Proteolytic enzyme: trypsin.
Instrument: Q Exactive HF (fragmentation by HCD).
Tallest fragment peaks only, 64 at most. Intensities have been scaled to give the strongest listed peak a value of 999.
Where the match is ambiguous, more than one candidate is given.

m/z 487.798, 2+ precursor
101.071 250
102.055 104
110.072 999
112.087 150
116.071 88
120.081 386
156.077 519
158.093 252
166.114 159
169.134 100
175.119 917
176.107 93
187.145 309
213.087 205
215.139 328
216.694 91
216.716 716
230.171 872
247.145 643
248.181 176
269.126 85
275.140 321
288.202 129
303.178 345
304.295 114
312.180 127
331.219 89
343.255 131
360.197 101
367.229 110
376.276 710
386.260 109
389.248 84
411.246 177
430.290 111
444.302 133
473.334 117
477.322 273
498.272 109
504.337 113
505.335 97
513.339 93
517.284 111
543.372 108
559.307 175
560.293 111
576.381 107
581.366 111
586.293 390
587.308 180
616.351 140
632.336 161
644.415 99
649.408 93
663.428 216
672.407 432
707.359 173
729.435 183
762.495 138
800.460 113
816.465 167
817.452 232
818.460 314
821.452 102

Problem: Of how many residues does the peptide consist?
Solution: The peptide has 7 residues.

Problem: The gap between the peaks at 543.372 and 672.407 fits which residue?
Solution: Between the peaks lies a gap of 129.035, matching glutamate (E), for which the residue mass is 129.043.

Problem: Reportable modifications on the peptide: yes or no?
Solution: The answer is yes: a TMT 6/10/11-plex tag on the N-terminus.

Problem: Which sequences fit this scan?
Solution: [+229.1629]-LSLEGAR (prob. 98%)

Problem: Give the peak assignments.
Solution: 102.055 is imm(E), 112.087 is imm(R-NH3), 158.093 is y1-NH3, 175.119 is y1, 230.171 is cleaved tag, 303.178 is y3, 343.255 is b1, 430.290 is b2, 543.372 is b3, 632.336 is y6, 644.415 is a4, 672.407 is b4, 729.435 is b5

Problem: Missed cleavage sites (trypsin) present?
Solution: Count: 0.

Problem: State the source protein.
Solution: Similar to human chromosome 6 open reading frame 132 (C9h6orf132, A0A8I6A9H1), residues 1173 to 1179; the same sequence is also encoded elsewhere (other genes: 1).

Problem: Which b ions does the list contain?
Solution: b1, b2, b3, b4 and b5.

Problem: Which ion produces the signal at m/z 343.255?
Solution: At m/z 343.255: b1, corresponding to the first residue (L), charge 1+.